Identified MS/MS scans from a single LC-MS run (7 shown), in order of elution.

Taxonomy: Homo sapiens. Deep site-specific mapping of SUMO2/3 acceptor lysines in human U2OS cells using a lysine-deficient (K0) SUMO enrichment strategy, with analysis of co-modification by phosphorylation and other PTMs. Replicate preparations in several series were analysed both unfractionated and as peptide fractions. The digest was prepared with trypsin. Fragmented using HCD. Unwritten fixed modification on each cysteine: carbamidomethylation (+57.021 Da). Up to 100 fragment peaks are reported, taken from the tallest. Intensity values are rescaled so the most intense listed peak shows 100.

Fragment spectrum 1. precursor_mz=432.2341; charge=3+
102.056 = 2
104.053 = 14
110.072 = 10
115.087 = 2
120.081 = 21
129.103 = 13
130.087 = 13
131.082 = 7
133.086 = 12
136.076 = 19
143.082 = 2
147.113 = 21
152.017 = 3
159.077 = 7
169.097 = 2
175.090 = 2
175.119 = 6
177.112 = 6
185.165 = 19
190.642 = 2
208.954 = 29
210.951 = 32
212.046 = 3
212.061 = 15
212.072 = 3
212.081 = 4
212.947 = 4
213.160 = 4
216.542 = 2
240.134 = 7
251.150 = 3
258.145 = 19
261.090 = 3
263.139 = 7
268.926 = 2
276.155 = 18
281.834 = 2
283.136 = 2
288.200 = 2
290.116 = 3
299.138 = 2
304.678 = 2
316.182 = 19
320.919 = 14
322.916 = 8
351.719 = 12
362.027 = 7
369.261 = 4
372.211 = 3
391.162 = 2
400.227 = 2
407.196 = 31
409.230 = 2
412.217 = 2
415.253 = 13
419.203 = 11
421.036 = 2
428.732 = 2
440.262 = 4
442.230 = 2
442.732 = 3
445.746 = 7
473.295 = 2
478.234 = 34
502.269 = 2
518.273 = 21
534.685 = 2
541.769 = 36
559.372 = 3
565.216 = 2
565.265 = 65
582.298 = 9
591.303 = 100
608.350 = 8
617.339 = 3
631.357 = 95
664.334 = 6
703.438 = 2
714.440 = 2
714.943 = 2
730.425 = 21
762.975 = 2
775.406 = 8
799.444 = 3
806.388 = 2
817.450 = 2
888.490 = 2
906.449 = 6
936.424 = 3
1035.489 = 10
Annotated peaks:
* 147.113 = y1 +K
* 276.155 = y2 +E
* 407.196 = y3 +M
* 478.234 = y4 +A
* 565.265 = y5 +S
* 283.136 = y5++
* 664.334 = y6 +V
* 541.769 = y9++ +RFD
* 591.303 = y10++ +V
* 213.160 = b2 +IV
* 369.261 = b3 +R
* 631.357 = b5 +FD
* 316.182 = b5++
* 730.425 = b6 +V
* 817.450 = b7 +S
* 409.230 = b7++
* 888.490 = b8 +A
* 129.103 = y1-H2O
* 130.087 = y1-NH3
* 258.145 = y2-H2O
* 582.298 = y10-H2O++
* 799.444 = b7-H2O
* 400.227 = b7-H2O++
* 185.165 = a2
* 131.082 = internal SA-CO
* 159.077 = internal SA
* 261.090 = internal ME
* 290.116 = internal SAM
* 419.203 = internal RFD
* 518.273 = internal VRFD
* 102.056 = imm E
* 104.053 = imm M
* 120.081 = imm F
Best candidate: IVRFDVSAMEK
Est. probability: 99%
Modifications: none; Bond coverage: 9 of 10; Source protein: Transforming growth factor beta-2 proprotein (TGFB2, P61812)

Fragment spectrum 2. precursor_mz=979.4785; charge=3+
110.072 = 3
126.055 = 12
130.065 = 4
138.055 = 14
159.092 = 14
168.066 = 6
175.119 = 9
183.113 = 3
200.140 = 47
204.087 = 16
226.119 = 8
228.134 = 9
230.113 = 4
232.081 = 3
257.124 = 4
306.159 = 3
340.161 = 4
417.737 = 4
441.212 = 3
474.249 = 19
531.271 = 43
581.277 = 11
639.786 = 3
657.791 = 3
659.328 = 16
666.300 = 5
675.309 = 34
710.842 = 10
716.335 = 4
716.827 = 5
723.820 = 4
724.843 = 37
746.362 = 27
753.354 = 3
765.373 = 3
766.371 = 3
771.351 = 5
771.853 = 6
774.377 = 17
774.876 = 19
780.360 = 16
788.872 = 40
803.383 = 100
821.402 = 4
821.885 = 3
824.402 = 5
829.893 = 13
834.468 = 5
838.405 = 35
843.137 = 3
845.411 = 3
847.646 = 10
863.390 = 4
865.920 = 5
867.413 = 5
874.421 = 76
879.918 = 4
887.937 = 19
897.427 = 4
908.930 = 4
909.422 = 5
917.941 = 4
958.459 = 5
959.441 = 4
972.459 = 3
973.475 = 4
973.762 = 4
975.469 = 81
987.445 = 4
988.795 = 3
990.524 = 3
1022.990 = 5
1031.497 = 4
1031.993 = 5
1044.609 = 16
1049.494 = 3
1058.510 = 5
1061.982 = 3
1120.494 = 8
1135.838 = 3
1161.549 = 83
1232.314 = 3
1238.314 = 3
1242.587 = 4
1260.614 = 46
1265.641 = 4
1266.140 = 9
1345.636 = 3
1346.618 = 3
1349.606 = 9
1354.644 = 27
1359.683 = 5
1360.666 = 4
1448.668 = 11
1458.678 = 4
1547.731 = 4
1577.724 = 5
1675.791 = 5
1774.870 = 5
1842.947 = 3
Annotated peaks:
* 175.119 = y1 +R
* 306.159 = y2 +M
* 474.249 = y4 +PA
* 531.271 = y5 +G
* 659.328 = y6 +Q
* 746.362 = y7 +S
* 803.383 = y8 +G
* 874.421 = y9 +A
* 975.469 = y10 +T
* 1161.549 = y11 +W
* 581.277 = y11++
* 1260.614 = y12 +V
* 1359.683 = y13 +V
* 1049.494 = y20++
* 1354.644 = y26++
* 228.134 = b2 +NL
* 1448.668 = b13
* 724.843 = b13++
* 753.354 = b14++ +G
* 788.872 = b15++ +A
* 1675.791 = b16 +V
* 838.405 = b16++
* 1774.870 = b17 +V
* 887.937 = b17++
* 1031.497 = b19++ +WT
* 1345.636 = y26-H2O++
* 716.335 = b13-NH3++
* 780.360 = b15-NH3++
* 829.893 = b16-NH3++
* 972.459 = b18-NH3++
* 1022.990 = b19-NH3++
* 1058.510 = b20-NH3++
* 200.140 = a2
* 973.475 = prec-NH3+++
* 226.119 = internal PQ
* 230.113 = internal TGA
* 340.161 = internal PQN
* 441.212 = internal PQNT
* 110.072 = imm H
* 159.092 = imm W
* 1031.993 = b19++ M+1
Best candidate: NLPQNTGLHDQETGAVVWTAGSQGPAMR at M+1
Est. probability: 90%
Modifications: none; Bond coverage: 16 of 27; Source protein: Zinc finger and SCAN domain-containing protein 32 (ZSCAN32, Q9NX65)

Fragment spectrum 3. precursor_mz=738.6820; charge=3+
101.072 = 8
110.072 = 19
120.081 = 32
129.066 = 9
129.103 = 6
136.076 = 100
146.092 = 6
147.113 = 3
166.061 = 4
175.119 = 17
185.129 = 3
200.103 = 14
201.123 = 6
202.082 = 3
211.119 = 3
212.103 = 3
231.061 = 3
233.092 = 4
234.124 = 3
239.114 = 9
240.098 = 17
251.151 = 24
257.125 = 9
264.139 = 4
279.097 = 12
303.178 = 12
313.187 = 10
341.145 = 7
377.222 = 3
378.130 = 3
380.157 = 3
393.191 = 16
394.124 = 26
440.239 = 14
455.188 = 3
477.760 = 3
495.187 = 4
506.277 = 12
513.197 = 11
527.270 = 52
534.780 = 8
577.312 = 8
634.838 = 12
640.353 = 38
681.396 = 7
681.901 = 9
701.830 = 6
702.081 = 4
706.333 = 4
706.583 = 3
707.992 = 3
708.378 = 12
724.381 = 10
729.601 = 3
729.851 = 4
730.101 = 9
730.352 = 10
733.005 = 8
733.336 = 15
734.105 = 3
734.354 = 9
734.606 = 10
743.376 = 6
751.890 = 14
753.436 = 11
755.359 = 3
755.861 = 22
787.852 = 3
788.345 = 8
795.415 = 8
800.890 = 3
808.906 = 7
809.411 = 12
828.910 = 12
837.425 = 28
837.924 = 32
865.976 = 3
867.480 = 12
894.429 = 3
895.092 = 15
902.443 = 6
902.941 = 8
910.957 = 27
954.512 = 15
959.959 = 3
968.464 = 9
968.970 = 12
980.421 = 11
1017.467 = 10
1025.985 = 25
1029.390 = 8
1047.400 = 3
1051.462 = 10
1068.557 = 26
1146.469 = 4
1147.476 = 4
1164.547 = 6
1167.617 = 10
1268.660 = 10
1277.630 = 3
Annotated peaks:
* 175.119 = y1 +R
* 303.178 = y2 +Q
* 440.239 = y3 +H
* 527.270 = y4 +S
* 264.139 = y4++
* 640.353 = y5 +I
* 753.436 = y6 +L
* 377.222 = y6++
* 867.480 = y7 +N
* 954.512 = y8 +S
* 477.760 = y8++
* 1068.557 = y9 +N
* 534.780 = y9++
* 1167.617 = y10 +V
* 1268.660 = y11 +T
* 634.838 = y11++
* 708.378 = y12++ +F
* 751.890 = y13++ +S
* 808.906 = y14++ +N
* 837.425 = y15++ +G
* 910.957 = y16++ +F
* 968.464 = y17++ +D
* 1025.985 = y18++ +N[Deamidated]
* 279.097 = b2 +YN[Deamidated]
* 394.124 = b3 +D
* 1047.400 = b9
* 1146.469 = b10 +V
* 743.376 = y13-NH3++
* 828.910 = y15-NH3++
* 902.443 = y16-NH3++
* 959.959 = y17-NH3++
* 1017.467 = y18-NH3++
* 1029.390 = b9-H2O
* 733.005 = prec-NH3+++
* 201.123 = internal TV
* 202.082 = internal NS
* 231.061 = internal N[Deamidated]D
* 378.130 = internal N[Deamidated]DF
* 101.072 = imm Q
* 110.072 = imm H
* 120.081 = imm F
* 136.076 = imm Y
* 733.336 = prec-NH3+++ M+1
* 809.411 = y14++ M+1
* 837.924 = y15++ M+1
* 902.941 = y16-NH3++ M+1
* 968.970 = y17++ M+1
* 1147.476 = b10 M+1
Best candidate: YN[Deamidated]DFGNSFTVNSNLISHQR
Est. probability: 99%
Modifications: deamidation on N2; Bond coverage: 18 of 18; Source protein: Zinc finger protein 3 (ZNF3, P17036)

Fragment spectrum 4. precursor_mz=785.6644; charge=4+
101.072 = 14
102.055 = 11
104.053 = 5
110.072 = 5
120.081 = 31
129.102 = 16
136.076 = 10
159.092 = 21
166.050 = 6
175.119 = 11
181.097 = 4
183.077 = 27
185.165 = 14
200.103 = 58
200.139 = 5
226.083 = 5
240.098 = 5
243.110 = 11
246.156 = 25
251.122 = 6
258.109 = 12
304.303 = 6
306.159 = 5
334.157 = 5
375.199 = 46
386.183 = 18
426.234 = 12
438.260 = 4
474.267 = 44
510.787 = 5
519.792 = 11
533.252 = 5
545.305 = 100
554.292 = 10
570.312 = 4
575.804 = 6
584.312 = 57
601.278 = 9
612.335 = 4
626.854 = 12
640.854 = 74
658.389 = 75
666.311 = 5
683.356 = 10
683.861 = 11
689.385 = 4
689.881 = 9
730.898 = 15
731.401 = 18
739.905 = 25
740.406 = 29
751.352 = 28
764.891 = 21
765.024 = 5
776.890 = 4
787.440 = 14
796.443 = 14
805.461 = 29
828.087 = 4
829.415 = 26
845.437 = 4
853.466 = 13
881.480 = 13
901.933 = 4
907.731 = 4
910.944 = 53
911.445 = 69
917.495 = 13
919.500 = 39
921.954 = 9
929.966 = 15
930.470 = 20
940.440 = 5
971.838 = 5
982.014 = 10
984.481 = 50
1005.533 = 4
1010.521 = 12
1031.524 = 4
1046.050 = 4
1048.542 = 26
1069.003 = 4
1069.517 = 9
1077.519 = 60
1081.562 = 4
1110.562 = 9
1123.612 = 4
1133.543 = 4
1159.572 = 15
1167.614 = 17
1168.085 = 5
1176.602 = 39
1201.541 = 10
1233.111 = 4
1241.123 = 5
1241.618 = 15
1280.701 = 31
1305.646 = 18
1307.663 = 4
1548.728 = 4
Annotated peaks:
* 175.119 = y1 +R
* 246.156 = y2 +A
* 375.199 = y3 +E
* 474.267 = y4 +V
* 545.305 = y5 +A
* 658.389 = y6 +L
* 805.461 = y7 +F
* 919.500 = y8 +N
* 1048.542 = y9 +E
* 1176.602 = y10 +Q
* 1305.646 = y11 +E
* 929.966 = y16++
* 200.139 = b2 +KA
* 438.260 = b8++
* 519.792 = b9++ +Y
* 1167.614 = b10 +E
* 584.312 = b10++
* 1280.701 = b11 +L
* 640.854 = b11++
* 689.385 = b12++ +P
* 739.905 = b13++ +T
* 796.443 = b14++ +L
* 853.466 = b15++ +N
* 917.495 = b16++ +Q
* 982.014 = b17++ +E
* 1046.050 = b18++ +Q
* 1110.562 = b19++ +E
* 1241.123 = b21++ +NF
* 787.440 = y7-H2O
* 1031.524 = y9-NH3
* 1159.572 = y10-NH3
* 510.787 = b9-H2O++
* 575.804 = b10-NH3++
* 730.898 = b13-H2O++
* 240.098 = internal QE-H2O
* 243.110 = internal NQ
* 258.109 = internal QE
* 426.234 = internal PTLN
* 554.292 = internal PTLNQ
* 101.072 = imm Q
* 102.055 = imm E
* 110.072 = imm H
* 120.081 = imm F
* 136.076 = imm Y
* 689.881 = b12++ M+1
* 731.401 = b13-H2O++ M+1
* 740.406 = b13++ M+1
* 930.470 = y16++ M+1
* 1241.618 = b21++ M+1
Best candidate: KAPLHNLTYELPTLNQEQENFLAVEAR at M+1
Est. probability: 90%
Modifications: none; Bond coverage: 20 of 26; Source protein: Mis18-binding protein 1 (MIS18BP1, Q6P0N0)
Further peaks fit a co-eluting peptide: AQWFYEYGNALEGSTFVSRK, charge 3, m/z 785.05; its peaks: b2 200.103, b3 386.183, b4 533.252, y8 881.480, y9 1010.521, y10 1123.612

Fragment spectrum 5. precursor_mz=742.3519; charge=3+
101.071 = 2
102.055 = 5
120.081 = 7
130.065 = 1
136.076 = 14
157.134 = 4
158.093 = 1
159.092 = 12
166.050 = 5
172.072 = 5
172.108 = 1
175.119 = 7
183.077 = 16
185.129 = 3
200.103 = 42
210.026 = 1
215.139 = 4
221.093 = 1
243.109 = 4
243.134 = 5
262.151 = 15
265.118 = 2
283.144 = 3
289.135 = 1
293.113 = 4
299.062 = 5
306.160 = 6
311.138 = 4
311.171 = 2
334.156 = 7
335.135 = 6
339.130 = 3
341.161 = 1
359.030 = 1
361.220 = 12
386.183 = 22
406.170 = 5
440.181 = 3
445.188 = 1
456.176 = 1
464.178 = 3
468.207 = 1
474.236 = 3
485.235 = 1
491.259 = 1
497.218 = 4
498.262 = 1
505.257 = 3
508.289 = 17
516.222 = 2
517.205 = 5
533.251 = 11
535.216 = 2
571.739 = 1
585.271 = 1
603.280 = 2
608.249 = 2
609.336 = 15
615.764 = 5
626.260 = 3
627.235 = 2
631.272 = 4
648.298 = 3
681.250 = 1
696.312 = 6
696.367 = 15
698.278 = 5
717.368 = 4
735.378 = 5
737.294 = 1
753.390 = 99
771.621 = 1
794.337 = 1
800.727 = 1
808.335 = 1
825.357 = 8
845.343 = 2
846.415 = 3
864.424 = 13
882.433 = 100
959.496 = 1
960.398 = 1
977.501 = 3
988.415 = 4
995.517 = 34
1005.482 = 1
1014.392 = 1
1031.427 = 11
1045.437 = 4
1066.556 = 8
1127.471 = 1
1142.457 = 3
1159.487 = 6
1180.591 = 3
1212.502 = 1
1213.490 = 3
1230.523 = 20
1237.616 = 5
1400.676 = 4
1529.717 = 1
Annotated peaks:
* 175.119 = y1 +R
* 262.151 = y2 +S
* 361.220 = y3 +V
* 508.289 = y4 +F
* 609.336 = y5 +T
* 696.367 = y6 +S
* 753.390 = y7 +G
* 882.433 = y8 +E
* 995.517 = y9 +L
* 498.262 = y9++
* 1066.556 = y10 +A
* 1180.591 = y11 +N
* 1237.616 = y12 +G
* 1400.676 = y13 +Y
* 1529.717 = y14 +E
* 200.103 = b2 +AQ
* 386.183 = b3 +W
* 533.251 = b4 +F
* 696.312 = b5 +Y
* 825.357 = b6 +E
* 988.415 = b7 +Y
* 1045.437 = b8 +G
* 1159.487 = b9 +N
* 1230.523 = b10 +A
* 158.093 = y1-NH3
* 491.259 = y4-NH3
* 735.378 = y7-H2O
* 864.424 = y8-H2O
* 977.501 = y9-H2O
* 183.077 = b2-NH3
* 516.222 = b4-NH3
* 808.335 = b6-NH3
* 1142.457 = b9-NH3
* 1212.502 = b10-H2O
* 1213.490 = b10-NH3
* 172.108 = a2
* 505.257 = a4
* 157.134 = internal AL-CO
* 172.072 = internal GN
* 185.129 = internal AL
* 215.139 = internal LE-CO
* 221.093 = internal YG
* 243.109 = internal GNA
* 243.134 = internal LE
* 265.118 = internal YE-CO
* 283.144 = internal FY-CO
* 293.113 = internal YE
* 306.160 = internal WF-CO
* 311.138 = internal FY
* 334.156 = internal WF
* 335.135 = internal YGN
* 406.170 = internal YGNA
* 440.181 = internal FYE
* 456.176 = internal YEY
* 464.178 = internal EYGN
* 497.218 = internal WFY
* 626.260 = internal WFYE
* 101.071 = imm Q
* 102.055 = imm E
* 120.081 = imm F
* 136.076 = imm Y
* 159.092 = imm W
Best candidate: AQWFYEYGNALEGSTFVSR
Est. probability: 99%
Modifications: none; Bond coverage: 17 of 18; Source protein: Zinc finger protein 7 (ZNF7, P17097)

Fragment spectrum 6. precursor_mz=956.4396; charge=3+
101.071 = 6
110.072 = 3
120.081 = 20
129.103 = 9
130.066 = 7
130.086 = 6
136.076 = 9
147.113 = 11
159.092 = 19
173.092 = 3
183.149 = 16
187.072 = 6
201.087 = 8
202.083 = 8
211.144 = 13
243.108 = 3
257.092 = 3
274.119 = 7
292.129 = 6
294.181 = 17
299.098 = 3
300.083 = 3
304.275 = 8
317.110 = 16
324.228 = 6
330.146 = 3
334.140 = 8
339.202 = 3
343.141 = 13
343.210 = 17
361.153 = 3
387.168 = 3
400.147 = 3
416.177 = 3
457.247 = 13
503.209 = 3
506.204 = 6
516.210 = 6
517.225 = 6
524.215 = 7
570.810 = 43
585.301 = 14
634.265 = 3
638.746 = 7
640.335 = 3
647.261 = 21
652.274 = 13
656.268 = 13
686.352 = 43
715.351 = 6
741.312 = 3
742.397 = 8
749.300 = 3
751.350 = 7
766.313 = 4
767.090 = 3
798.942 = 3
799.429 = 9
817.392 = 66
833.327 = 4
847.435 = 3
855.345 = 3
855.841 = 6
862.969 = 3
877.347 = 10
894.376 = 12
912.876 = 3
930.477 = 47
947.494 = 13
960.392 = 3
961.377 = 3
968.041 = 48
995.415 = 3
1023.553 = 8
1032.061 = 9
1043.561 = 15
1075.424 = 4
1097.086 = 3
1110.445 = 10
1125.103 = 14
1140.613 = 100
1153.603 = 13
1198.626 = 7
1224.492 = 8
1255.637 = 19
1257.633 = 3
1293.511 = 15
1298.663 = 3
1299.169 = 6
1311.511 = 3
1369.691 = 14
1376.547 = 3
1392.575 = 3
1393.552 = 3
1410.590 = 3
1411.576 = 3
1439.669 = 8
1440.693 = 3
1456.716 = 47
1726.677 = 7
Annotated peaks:
* 147.113 = y1 +K
* 294.181 = y2 +F
* 457.247 = y3 +Y
* 585.301 = y4 +Q
* 686.352 = y5 +T
* 817.392 = y6 +M
* 930.477 = y7 +L
* 1043.561 = y8 +L
* 1140.613 = y9 +P
* 570.810 = y9++
* 1255.637 = y10 +D
* 1369.691 = y11 +N
* 1456.716 = y12 +S
* 274.119 = b2 +WS
* 361.153 = b3 +S
* 524.215 = b4 +Y
* 652.274 = b5 +Q
* 766.313 = b6 +N
* 894.376 = b7 +Q
* 995.415 = b8 +T
* 1110.445 = b9 +D
* 1224.492 = b10 +N
* 1410.590 = b12 +SV
* 129.103 = y1-H2O
* 130.086 = y1-NH3
* 343.141 = b3-H2O
* 506.204 = b4-H2O
* 634.265 = b5-H2O
* 877.347 = b7-NH3
* 1293.511 = b11-H2O
* 1392.575 = b12-H2O
* 183.149 = internal PL-CO
* 202.083 = internal NS
* 211.144 = internal PL
* 243.108 = internal QN
* 292.129 = internal YQ
* 299.098 = internal DNS-H2O
* 317.110 = internal DNS
* 324.228 = internal PLL
* 416.177 = internal DNSV
* 101.071 = imm Q
* 120.081 = imm F
* 136.076 = imm Y
* 159.092 = imm W
Best candidate: WSSYQNQTDNSVSNDPLLMTQYFK at M+1
Est. probability: 90%
Modifications: none; Bond coverage: 21 of 23; Source protein: DNA cross-link repair 1A protein (DCLRE1A, Q6PJP8)

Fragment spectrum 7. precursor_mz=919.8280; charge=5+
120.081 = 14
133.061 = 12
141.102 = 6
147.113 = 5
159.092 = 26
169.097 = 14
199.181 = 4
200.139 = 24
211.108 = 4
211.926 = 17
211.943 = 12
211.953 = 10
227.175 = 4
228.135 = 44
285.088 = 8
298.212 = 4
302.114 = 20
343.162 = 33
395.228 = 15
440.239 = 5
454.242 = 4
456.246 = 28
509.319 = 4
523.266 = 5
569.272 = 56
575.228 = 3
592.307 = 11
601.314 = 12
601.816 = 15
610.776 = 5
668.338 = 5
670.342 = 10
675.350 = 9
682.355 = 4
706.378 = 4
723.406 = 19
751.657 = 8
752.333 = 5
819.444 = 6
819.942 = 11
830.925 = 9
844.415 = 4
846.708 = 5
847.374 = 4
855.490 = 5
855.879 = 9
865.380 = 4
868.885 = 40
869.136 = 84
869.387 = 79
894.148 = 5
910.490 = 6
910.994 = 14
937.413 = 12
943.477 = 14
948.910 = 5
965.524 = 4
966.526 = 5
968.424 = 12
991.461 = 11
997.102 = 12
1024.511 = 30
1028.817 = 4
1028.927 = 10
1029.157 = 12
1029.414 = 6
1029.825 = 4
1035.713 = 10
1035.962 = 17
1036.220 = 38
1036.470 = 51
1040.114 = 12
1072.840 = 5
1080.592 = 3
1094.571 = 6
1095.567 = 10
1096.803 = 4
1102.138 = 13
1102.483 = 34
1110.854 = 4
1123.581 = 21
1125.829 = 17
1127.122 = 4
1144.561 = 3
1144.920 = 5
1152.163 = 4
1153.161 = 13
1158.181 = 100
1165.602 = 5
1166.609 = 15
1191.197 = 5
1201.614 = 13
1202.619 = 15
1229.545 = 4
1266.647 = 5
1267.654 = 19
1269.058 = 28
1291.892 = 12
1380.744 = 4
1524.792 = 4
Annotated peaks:
* 440.239 = y3 +HQR
* 670.342 = y5 +VM
* 855.879 = y13++
* 948.910 = y15++ +GE
* 1028.927 = y16++ +C
* 751.657 = y18+++ +PV
* 997.102 = y24+++
* 1040.114 = y25+++ +E
* 1102.138 = y26+++ +W
* 1125.829 = y27+++ +A
* 1158.181 = y28+++ +P
* 1191.197 = y29+++ +V
* 1229.545 = y30+++ +D
* 228.135 = b2 +NL
* 343.162 = b3 +D
* 456.246 = b4 +L
* 723.406 = b7 +PGL
* 1024.511 = b9 +WD
* 1123.581 = b10 +V
* 847.374 = y13-NH3++
* 211.108 = b2-NH3
* 592.307 = b6-H2O
* 706.378 = b7-NH3
* 1202.619 = b11-H2O
* 200.139 = a2
* 454.242 = internal PGLW
* 569.272 = internal PGLWD
* 668.338 = internal PGLWDV
* 159.092 = imm W
Best candidate: NLDLPGLWDVPAWESTQHPWPVCGESCWENNHLVMHQR
Est. probability: 90%
Modifications: only the fixed ones; Bond coverage: 17 of 37; Source protein: Zinc finger protein 786 (ZNF786, Q8N393)